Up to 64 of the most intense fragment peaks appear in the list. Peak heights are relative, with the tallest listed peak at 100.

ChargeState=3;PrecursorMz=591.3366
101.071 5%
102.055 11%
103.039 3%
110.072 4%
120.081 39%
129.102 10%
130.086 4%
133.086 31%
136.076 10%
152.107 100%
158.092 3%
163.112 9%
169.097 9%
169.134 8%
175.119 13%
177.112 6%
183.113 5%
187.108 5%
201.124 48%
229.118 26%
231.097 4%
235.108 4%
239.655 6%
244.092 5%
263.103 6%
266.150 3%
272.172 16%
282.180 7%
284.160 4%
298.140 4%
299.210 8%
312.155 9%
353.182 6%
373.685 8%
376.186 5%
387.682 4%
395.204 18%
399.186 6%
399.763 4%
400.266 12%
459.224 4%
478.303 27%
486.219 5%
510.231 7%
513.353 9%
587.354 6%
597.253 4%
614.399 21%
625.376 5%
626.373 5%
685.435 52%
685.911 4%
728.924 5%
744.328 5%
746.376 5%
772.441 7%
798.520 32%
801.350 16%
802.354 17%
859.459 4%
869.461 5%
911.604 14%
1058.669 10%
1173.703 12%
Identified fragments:
102.06	Imm-E
120.08	Imm-F
158.09	y(1)-NH3
175.12	y(1)
201.12	a(2)
229.12	b(2)
235.11	int. DF-CO
263.10	int. DF
266.15	int. SK[Crotonyl]-H2O
272.17	y(2)
284.16	int. SK[Crotonyl]
298.14	b(3)-H2O
312.16	int. K[Crotonyl]D
376.19	int. DFL
399.19	int. SK[Crotonyl]D
399.76	y(7) 2+
400.27	y(3)
459.22	int. K[Crotonyl]DF
486.22	int. SSK[Crotonyl]D
513.35	y(4)
587.35	y(10) 2+
614.40	y(5)
685.44	y(6)
728.92	y(12) 2+
772.44	y(13) 2+
798.52	y(7)
911.60	y(8)
1058.67	y(9)
1173.70	y(10)
Ranked matches:
1. VESSK[Crotonyl]DFLIATLKPR | 99%
Modifications: crotonylation on K5; Matched intensity: 51%; Bonds covered: 12 of 14

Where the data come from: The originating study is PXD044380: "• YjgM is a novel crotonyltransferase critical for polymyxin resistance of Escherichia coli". Organism: Escherichia coli. Conditions of this sample: material: whole-cell protein; genotype: wild type; extract: crotonyl-lysine peptide enrichment. Protease for the digest: trypsin. Fragment spectra were generated by HCD and measured on Q Exactive.